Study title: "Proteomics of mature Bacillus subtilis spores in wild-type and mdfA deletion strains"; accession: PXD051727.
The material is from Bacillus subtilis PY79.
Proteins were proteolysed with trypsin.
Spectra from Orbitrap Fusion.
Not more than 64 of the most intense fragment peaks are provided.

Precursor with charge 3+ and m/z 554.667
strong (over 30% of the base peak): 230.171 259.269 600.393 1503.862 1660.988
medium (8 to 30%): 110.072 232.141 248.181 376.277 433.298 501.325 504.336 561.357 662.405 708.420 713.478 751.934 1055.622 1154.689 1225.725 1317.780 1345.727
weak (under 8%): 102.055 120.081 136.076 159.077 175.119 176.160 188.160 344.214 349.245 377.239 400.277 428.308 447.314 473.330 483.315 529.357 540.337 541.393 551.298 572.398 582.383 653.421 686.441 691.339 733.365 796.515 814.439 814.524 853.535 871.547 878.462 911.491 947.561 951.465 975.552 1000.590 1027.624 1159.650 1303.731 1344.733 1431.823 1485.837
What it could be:
1) (tmt)-GLTVLTGETGAGK(tmt)	0.99
PTMs: a TMT 6/10/11-plex tag on the N-terminus and a TMT 6/10/11-plex tag on K13; Chemical formula: C67[13C]8H130N16[15N]2O23; Share of listed intensity explained: 33%; Cleavages seen: 11 of 12; Protein: DNA repair protein RecN (recN, P17894); Residues: 23-35; Precursor neutral mass: 1660.979 Da
Annotated peaks:
230.171 → whole tag
600.393 → b4
433.298 → y2
376.277 → y1
561.357 → y4
713.478 → b5
501.325 → b3
504.336 → y3
662.405 → y5
814.524 → b6
796.515 → b6-H2O
572.398 → a4
853.535 → b7-H2O
871.547 → b7
400.277 → b2
1000.590 → b8
582.383 → b4-H2O
473.330 → a3
483.315 → b3-H2O
102.055 → immonium E